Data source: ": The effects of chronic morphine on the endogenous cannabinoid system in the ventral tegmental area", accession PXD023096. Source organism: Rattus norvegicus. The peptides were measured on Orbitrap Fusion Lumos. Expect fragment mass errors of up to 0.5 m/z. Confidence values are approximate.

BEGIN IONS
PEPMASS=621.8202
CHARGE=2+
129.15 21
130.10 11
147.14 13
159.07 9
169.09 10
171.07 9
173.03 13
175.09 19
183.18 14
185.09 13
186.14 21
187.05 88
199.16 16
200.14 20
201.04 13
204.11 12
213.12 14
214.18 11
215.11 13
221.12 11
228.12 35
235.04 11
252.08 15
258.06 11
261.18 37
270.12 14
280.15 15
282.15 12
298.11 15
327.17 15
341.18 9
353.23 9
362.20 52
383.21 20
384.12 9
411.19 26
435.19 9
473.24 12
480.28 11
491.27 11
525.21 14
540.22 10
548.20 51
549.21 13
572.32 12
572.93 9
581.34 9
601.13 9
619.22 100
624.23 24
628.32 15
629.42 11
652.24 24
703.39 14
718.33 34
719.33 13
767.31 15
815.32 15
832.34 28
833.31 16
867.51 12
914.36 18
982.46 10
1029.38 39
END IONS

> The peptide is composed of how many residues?
Length: 13 residues.

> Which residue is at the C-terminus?
K, that is, lysine.

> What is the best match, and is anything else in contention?
(-17.03)-QSVLNVAGETGGK (confidence 99%)

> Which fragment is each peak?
{"y1": 147.14, "a2": 171.07, "y2-NH3": 187.05, "b2": 199.16, "y2": 204.11, "y3": 261.18, "a3": 270.12, "b3-H2O": 280.15, "b3": 298.11, "y4": 362.20, "a4": 383.21, "b4": 411.19, "y5-H2O or y10^2": 473.24, "y5": 491.27, "b5": 525.21, "y6": 548.20, "y6 iso1": 549.21, "y7": 619.22, "b6": 624.23, "y8": 718.33, "y8 iso1": 719.33, "y9-NH3": 815.32, "y9": 832.34, "y9 iso1": 833.31, "b10": 982.46}

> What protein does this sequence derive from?
Sodium-dependent neutral amino acid transporter SLC6A17 (Slc6a17, P31662), residues 35 to 47.